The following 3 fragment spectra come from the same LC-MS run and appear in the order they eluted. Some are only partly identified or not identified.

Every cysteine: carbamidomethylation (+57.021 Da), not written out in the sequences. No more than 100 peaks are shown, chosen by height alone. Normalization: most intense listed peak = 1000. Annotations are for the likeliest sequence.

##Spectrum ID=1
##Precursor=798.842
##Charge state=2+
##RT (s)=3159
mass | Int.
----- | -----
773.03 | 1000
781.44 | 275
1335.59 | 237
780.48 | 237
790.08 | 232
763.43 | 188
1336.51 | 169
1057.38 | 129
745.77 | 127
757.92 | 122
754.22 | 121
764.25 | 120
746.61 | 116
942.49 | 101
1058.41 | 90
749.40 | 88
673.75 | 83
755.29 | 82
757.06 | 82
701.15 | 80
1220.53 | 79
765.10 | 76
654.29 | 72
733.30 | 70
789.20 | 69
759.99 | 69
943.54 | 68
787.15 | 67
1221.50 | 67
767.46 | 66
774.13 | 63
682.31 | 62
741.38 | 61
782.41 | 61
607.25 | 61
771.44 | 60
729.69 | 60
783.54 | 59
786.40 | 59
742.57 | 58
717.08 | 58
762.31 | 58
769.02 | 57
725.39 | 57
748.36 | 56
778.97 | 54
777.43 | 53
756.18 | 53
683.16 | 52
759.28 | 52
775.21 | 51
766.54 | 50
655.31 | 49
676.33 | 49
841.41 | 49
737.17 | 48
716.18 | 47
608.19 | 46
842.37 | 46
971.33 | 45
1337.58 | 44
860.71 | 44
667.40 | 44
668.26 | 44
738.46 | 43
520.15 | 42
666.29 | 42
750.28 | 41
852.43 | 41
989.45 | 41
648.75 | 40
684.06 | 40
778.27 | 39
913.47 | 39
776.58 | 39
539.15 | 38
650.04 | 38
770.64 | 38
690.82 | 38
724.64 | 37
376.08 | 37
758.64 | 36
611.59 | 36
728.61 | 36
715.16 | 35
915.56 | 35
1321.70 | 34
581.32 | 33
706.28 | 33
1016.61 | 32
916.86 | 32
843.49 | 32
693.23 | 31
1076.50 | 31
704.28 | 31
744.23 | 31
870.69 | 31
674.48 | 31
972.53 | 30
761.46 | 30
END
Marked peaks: 376.08 b3 | 520.15 y4 | 539.15 b4 | 607.25 y5 | 654.29 b5 | 754.22 y6 | 841.41 y7 | 942.49 y8 | 943.54 y8 isotope | 989.45 b8 | 1057.38 y9 | 1076.50 b9 | 1220.53 y10 | 1221.50 y10 isotope | 1335.59 y11 | 1336.51 y11 isotope
Top candidate: FIDYDTSFSEDEK selected as M+1 - firm, 99%
Chemical formula: C71H98N14O28

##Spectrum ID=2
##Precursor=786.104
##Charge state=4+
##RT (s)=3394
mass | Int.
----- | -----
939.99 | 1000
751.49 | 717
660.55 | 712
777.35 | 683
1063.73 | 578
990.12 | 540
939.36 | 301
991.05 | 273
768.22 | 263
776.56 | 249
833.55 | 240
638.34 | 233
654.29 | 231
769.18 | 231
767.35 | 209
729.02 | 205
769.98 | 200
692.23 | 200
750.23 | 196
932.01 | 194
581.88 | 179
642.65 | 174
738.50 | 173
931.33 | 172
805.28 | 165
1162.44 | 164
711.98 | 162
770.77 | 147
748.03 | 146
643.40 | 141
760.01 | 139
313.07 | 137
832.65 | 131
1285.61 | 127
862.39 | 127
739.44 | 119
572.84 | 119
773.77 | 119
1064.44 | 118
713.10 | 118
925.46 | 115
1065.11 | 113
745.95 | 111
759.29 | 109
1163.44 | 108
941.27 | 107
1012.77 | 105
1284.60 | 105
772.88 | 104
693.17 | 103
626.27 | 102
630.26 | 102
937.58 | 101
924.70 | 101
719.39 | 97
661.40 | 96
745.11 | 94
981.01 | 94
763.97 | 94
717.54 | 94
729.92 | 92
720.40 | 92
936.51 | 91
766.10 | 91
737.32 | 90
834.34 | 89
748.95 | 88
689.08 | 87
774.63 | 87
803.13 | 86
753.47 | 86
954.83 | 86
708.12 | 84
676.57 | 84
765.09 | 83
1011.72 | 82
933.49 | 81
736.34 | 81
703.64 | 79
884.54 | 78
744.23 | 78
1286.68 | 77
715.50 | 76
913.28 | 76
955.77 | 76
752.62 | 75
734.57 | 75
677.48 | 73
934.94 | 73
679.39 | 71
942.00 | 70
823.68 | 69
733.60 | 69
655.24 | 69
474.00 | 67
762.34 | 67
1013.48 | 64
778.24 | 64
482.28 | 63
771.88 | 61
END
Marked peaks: 482.28 y4-NH3 | 581.88 b11++ | 630.26 b5-NH3 or b12++ | 660.55 y19+++ | 733.60 y6-H2O | 734.57 y6-NH3 | 738.50 b14++ | 751.49 y6 | 752.62 y6 isotope | 833.55 y16++ or b7 | 933.49 b18++ | 990.12 y19++ | 1162.44 b11 | 1163.44 b11 isotope
Top candidate: DDRPYADGTGNPDTGADFGAAPDIDHLNPR selected as M+1 - good, 90%
Chemical formula: C132H194N40O50

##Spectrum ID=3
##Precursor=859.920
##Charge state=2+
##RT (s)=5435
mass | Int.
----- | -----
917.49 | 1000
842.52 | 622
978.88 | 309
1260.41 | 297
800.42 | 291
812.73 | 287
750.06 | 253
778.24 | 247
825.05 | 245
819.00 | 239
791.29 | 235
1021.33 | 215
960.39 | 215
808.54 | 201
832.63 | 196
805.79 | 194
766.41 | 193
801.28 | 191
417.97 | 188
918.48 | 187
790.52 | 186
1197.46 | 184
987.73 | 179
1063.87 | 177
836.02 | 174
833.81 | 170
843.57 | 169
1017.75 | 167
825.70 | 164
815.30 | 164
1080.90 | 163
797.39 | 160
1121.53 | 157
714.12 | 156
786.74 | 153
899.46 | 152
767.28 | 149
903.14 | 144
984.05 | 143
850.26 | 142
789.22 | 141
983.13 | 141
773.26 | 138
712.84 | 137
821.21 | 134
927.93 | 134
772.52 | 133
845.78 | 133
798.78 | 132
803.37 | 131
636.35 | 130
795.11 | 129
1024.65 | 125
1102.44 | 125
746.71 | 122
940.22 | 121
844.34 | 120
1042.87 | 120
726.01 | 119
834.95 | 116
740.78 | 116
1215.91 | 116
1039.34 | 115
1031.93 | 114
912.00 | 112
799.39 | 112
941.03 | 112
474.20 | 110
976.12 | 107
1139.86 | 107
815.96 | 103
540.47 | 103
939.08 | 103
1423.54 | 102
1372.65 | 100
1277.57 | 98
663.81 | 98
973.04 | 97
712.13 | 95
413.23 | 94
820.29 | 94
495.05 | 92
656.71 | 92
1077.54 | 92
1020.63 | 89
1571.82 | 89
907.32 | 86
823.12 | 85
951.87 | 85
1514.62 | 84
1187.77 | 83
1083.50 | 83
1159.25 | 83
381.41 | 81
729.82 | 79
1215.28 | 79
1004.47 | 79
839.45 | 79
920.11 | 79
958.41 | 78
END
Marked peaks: 773.26 a6 | 820.29 y7 | 850.26 parent-H2O++ | 917.49 y8 | 918.48 y8 isotope | 1197.46 b9 | 1423.54 y12 | 1514.62 b12 | 1571.82 b13
Top candidate: MYYDDLPLWGFIGK selected as M+1 - tentative, 50% / MYYDDLPLWGFLGK selected as M+1 - speculative, 20%

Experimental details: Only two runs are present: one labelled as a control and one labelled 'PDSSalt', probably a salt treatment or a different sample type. Protease used: trypsin. These are CID spectra. The fragment scans are low resolution (about ±0.5 m/z).